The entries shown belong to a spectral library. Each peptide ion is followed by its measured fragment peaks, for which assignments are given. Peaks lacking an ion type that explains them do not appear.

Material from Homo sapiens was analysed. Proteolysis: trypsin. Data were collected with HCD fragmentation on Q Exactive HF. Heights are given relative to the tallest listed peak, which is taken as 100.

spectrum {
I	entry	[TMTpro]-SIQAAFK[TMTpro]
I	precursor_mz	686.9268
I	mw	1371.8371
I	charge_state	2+
idx	Product m/z	abundance	Ion
1	120.081	7	imm F
2	305.215	69	tag ion
3	364.251	13	a1
4	392.247	76	b1
5	451.321	100	y1
6	477.337	20	a2
7	487.321	10	b2-H2O
8	505.331	48	b2
9	598.389	52	y2
10	605.397	32	a3
11	633.391	73	b3
12	669.428	41	y3
13	676.432	12	a4
14	704.428	71	b4
15	723.439	23	y4-NH3
16	740.465	44	y4
17	747.474	7	a5
18	775.464	63	b5
19	851.501	13	y5-NH3
20	868.521	24	y5
21	894.539	12	a6
22	922.533	39	b6
}
Confidence in the match: 99%

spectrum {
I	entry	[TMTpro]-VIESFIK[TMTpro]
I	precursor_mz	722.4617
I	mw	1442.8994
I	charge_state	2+
idx	Product m/z	abundance	Ion
1	120.081	22	imm F
2	305.215	77	tag ion
3	376.289	23	a1
4	404.283	74	b1
5	451.321	100	y1
6	517.368	34	b2
7	564.406	23	y2
8	646.409	23	b3
9	711.473	12	y3
10	733.445	22	b4
11	798.505	18	y4
12	880.509	15	b5
13	927.550	14	y5
14	993.605	11	b6
15	1040.630	14	y6
}
Confidence in the match: 99%

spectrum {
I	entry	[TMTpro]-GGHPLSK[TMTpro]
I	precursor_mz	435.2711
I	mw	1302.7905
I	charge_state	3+
idx	Product m/z	abundance	Ion
1	110.072	59	imm H
2	183.150	67	int(PL-CO)
3	211.144	12	int(PL)
4	235.119	2	int(HP)
5	278.662	23	b3^2+
6	305.215	19	tag ion
7	327.189	4	b4^2+
8	362.236	10	b1
9	365.743	3	y4-H2O^2+
10	374.748	5	y4^2+
11	391.262	4	a2
12	419.258	58	b2
13	451.321	30	y1
14	528.323	58	a3
15	538.307	4	b3-H2O
16	538.353	100	y2
17	556.317	80	b3
18	651.437	35	y3
19	748.492	19	y4
}
Confidence in the match: 98%

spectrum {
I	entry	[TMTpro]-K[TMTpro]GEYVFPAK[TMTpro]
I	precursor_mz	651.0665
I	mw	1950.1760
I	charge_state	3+
idx	Product m/z	abundance	Ion
1	120.081	27	imm F
2	136.076	12	imm Y
3	305.215	36	tag ion
4	310.209	15	y3^2+
5	451.321	84	y1
6	462.295	25	b3^2+
7	522.358	23	y2
8	543.826	41	b4^2+
9	593.361	44	b5^2+
10	619.412	100	y3
11	666.895	25	b6^2+
12	766.479	31	y4
13	1086.647	9	b4
14	1185.718	8	b5
15	1214.678	6	y8
16	1332.786	10	b6
}
Confidence in the match: 99%

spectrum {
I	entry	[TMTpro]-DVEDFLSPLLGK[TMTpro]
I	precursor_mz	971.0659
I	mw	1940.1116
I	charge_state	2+
idx	Product m/z	abundance	Ion
1	305.215	27	tag ion
2	420.242	85	b1
3	451.320	46	y1
4	508.342	86	y2
5	519.310	24	b2
6	621.426	35	y3
7	648.354	19	b3
8	763.381	100	b4
9	831.562	86	y5
10	910.452	56	b5
11	918.596	36	y6
12	1023.534	38	b6
13	1092.558	19	b7-H2O
14	1110.567	40	b7
}
Confidence in the match: 99%